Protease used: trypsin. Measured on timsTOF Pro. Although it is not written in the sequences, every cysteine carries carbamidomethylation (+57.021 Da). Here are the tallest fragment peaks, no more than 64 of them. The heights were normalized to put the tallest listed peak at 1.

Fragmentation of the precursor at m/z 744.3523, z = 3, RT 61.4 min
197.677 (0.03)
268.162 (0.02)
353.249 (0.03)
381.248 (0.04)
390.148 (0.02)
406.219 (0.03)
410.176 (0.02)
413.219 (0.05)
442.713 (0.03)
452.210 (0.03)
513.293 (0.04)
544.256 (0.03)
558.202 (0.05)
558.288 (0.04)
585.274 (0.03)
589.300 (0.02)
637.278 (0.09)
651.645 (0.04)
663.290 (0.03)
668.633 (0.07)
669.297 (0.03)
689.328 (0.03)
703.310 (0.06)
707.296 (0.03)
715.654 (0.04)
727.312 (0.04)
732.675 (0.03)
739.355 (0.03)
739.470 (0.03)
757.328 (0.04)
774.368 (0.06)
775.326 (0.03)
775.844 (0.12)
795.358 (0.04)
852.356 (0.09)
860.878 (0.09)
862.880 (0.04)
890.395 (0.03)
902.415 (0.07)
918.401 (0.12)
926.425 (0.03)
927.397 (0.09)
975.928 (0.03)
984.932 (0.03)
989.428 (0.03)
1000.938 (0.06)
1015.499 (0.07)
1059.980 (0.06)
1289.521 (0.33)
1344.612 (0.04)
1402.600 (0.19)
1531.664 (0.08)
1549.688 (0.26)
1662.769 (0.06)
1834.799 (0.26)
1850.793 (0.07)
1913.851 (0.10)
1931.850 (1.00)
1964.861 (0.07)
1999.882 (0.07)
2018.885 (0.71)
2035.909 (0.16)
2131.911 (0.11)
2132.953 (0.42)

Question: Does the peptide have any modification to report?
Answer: Modifications to report: none.

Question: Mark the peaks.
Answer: 637.278 y5 | 852.356 y7 +SQ | 989.428 y8 +H | 1289.521 y12 | 1402.600 y13 +L | 1549.688 y14 +F | 1662.769 y15 +I | 1834.799 y17 +GD | 1931.850 y18 +P | 2018.885 y19 +S | 1531.664 y14-H2O | 1913.851 y18-H2O | 1000.938 y19-H2O++

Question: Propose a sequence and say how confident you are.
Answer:
1) LVSPGDIFLGGADHSQSSQCR [almost certain, 99%]
Probably mixed in: VPAIMMNMDDVLQTHHDHK/3 at m/z 744.68, with 268.162 b3 | 381.248 b4 | 902.415 y7 | 1015.499 y8 | 1344.612 y11 | 1964.861 y16 | 2035.909 y17 | 2132.953 y18